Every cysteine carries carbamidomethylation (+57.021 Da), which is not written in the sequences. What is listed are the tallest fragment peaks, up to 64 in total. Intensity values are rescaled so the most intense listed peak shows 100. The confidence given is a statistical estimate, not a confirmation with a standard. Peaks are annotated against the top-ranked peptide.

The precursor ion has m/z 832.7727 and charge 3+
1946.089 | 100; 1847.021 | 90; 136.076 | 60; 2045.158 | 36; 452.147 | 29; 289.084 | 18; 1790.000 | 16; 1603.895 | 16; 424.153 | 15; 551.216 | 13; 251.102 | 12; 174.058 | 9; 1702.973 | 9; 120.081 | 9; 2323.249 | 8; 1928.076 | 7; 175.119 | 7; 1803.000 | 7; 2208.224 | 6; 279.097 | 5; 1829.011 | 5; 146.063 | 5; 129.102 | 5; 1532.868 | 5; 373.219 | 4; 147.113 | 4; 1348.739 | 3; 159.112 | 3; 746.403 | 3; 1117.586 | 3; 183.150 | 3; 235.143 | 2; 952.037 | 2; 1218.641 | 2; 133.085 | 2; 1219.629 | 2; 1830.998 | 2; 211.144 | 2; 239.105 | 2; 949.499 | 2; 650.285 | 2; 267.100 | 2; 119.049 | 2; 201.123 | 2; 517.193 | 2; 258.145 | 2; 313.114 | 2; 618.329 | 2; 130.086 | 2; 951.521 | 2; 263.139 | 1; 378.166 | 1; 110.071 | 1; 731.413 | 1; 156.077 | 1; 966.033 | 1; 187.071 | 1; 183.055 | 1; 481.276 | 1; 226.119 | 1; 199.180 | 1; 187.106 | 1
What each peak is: 175.119 -> y1 +R, 373.219 -> y3 +PT, 618.329 -> y11^2+, 1348.739 -> y12 +I, 731.413 -> y13^2+ +L, 1532.868 -> y14 +A, 1603.895 -> y15 +A, 1702.973 -> y16 +V, 1790.000 -> y17 +S, 1847.021 -> y18 +G, 1946.089 -> y19 +V, 2045.158 -> y20 +V, 2208.224 -> y21 +Y, 2323.249 -> y22 +D, 174.058 -> b1 +[+42.0106]-M, 289.084 -> b2 +D, 452.147 -> b3 +Y, 551.216 -> b4 +V, 650.285 -> b5 +V, 746.403 -> y6-17, 1117.586 -> y10-17, 1218.641 -> y11-17, 1829.011 -> y18-18, 1928.076 -> y19-18, 146.063 -> a1, 424.153 -> a3, 159.112 -> internal SV-28, 187.106 -> internal SV, 201.123 -> internal VT, 235.143 -> internal YV-28, 251.102 -> internal DY-28, 258.145 -> internal SVA, 263.139 -> internal YV, 279.097 -> internal DY, 378.166 -> internal DYV, 110.071 -> immonium H, 136.076 -> immonium Y
Peptide: [+42.0106]-MDYVVGSVAALITGNVTPHRPTR [high]
Theoretical neutral mass: 2495.2955 Da | Precursor error: +0.3 ppm | Bonds covered: 14 of 22 | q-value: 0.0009 | Observed mass: 2495.296 Da | Order taken from the database: T13-R20, P21-T22

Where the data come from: Species in the dataset: Spodoptera frugiperda and Trichoplusia ni. Sample details: strain: Sf21; material: cells; extract: tryptic peptides, high pH reversed-phase prefractionated; method: MaxQuant Andromeda peak list, HCD FTMS. Digested with trypsin. The software merged each recognised isotope cluster into one peak at charge 1.